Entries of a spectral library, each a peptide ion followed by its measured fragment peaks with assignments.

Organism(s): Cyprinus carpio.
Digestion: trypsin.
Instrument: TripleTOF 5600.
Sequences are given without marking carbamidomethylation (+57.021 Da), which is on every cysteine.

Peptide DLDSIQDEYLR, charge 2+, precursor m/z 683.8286
129.102 <16%>
136.077 <26%> "Imm-Y"
175.121 <21%> "y1+"
199.086 <8%>
199.185 <8%>
201.125 <54%> "a2+"
203.065 <8%> "internal DS"
211.149 <8%>
229.119 <29%> "b2+"
242.151 <18%> "internal IQ"
243.132 <13%>
244.095 <10%> "internal QD"
260.130 <10%>
298.138 <10%>
344.147 <24%> "b3+"
357.178 <10%> "internal IQD"
403.198 <15%> "y6-H2O++"
413.178 <36%>
431.176 <18%> "b4+"
447.221 <15%>
451.266 <14%> "y3+"
467.751 <12%>
470.275 <10%>
498.257 <8%>
516.255 <13%>
521.228 <8%> "internal DEYL"
543.276 <13%>
544.265 <13%> "b5+"
580.306 <23%> "y4+"
602.305 <10%>
647.333 <13%>
648.329 <18%>
695.339 <41%> "y5+"
732.295 <8%>
753.373 <18%>
774.406 <15%>
789.435 <10%>
823.398 <100%> "y6+"
835.434 <10%>
855.465 <31%>
885.446 <13%>
904.460 <13%>
904.975 <16%>
923.478 <46%>
936.474 <46%> "y7+"
961.555 <10%>
968.571 <10%>
1013.506 <10%>
1018.573 <13%>
1023.509 <40%> "y8+"
1023.571 <11%>
1046.512 <8%>
1049.469 <10%>
1062.529 <8%>
1104.604 <8%>
1105.639 <13%>
1120.571 <13%>
1126.604 <8%>
1131.590 <6%>
1138.537 <81%> "y9+"
1150.632 <8%>
1267.614 <10%>
1289.622 <8%>
1361.671 <10%>
ID confidence: 99%